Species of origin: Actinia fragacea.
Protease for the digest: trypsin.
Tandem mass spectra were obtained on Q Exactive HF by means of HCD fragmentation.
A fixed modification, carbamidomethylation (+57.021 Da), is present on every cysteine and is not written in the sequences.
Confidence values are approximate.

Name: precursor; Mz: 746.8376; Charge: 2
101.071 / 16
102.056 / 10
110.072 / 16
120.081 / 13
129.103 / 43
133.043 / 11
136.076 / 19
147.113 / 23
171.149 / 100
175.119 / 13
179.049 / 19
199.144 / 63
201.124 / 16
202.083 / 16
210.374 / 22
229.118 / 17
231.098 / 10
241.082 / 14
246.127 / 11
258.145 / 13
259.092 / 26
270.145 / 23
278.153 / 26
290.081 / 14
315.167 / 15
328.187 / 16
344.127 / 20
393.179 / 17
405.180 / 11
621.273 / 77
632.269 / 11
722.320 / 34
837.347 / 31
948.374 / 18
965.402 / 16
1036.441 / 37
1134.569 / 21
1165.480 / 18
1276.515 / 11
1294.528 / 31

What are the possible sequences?
* VVEEAQDTPMDMK	99%

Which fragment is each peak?
147.113: y1
278.153: y2
393.179: y3
621.273: y5
722.320: y6
837.347: y7
965.402: y8
1036.441: y9
1165.480: y10
1294.528: y11
199.144: b2
328.187: b3
129.103: y1-H2O
948.374: y8-NH3
1276.515: y11-H2O
171.149: a2
201.124: VE-CO internal
229.118: VE internal
231.098: EE-CO internal
241.082: EE-H2O internal
259.092: EE internal
344.127: PMD internal
101.071: imm. Q
102.056: imm. E

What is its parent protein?
Hexosyltransferase (LOC116292916, A0A6P8HTV1, Actinia tenebrosa), residues 36 to 48; the same sequence is also encoded elsewhere (other genes: 1).